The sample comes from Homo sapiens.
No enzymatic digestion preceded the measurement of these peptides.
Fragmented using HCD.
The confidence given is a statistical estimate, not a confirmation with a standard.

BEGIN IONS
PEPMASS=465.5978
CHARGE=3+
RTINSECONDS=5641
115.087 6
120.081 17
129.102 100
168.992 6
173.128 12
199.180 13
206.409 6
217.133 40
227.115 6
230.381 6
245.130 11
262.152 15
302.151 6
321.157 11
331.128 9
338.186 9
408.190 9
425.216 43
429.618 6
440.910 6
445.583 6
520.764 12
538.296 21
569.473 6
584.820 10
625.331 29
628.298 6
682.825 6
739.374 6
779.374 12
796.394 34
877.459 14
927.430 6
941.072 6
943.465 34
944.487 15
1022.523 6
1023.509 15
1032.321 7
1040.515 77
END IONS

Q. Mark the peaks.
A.
1040.515	y9
425.216	y3
217.133	internal-PF-28
943.465	y8
796.394	y7
625.331	y5
538.296	y4
120.081	imm(F)
199.180	a2
520.764	y9^2+
779.374	y7-17
245.130	internal-PF
321.157	y2-17
408.190	y3-17
338.186	y2
302.151	internal-PFG
739.374	y6

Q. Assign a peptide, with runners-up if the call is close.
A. ILKPFGNSISRY, 99%

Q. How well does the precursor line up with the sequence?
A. Calc. m/z 465.5979, error -0.2 ppm.

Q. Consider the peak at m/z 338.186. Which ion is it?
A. m/z 338.186 is labelled y2, which refers to the last 2 residues (RY), charge 1+.

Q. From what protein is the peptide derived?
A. Delta(14)-sterol reductase LBR (LBR, Q14739), residues 121 to 132.